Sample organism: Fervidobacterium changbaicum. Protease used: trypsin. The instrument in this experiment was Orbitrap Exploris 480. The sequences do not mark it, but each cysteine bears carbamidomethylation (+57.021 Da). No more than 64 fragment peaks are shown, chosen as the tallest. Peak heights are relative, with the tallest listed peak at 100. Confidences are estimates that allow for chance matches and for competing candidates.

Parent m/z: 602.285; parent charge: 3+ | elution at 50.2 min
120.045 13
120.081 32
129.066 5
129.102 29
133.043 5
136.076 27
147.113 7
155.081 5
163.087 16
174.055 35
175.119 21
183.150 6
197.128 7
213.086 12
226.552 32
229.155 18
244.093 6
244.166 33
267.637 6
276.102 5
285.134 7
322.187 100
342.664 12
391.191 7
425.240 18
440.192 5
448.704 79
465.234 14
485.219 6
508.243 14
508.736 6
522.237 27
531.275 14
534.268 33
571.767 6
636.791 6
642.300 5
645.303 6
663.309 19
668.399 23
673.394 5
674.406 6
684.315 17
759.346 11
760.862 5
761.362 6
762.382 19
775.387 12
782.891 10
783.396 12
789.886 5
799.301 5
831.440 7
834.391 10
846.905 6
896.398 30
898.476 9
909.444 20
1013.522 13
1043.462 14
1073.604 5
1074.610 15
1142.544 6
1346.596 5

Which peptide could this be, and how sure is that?
HFRENPDFVEPDFR (0.99)

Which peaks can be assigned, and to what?
m/z 120.08: immonium F
m/z 175.12: y(1)+
m/z 213.09: int. PD
m/z 244.09: int. EN
m/z 267.64: y(4)++
m/z 285.13: b(2)+
m/z 322.19: y(2)+
m/z 342.66: b(5)++
m/z 391.19: b(6)++
m/z 440.19: b(7)-NH3++
m/z 448.70: b(7)++
m/z 522.24: b(8)++
m/z 534.27: y(4)+
m/z 571.77: b(9)++
m/z 645.30: y(5)-H2O+
m/z 663.31: y(5)+
m/z 684.32: b(5)+
m/z 760.86: y(12)++
m/z 761.36: y(12)++ iso1
m/z 762.38: y(6)+
m/z 834.39: y(13)++
m/z 896.40: b(7)+
m/z 909.44: y(7)+
m/z 1043.46: b(8)+
m/z 1142.54: b(9)+
m/z 1346.60: y(11)-H2O+

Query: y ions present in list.
y1, y2, y4, y5, y6, y7, y12 and y13.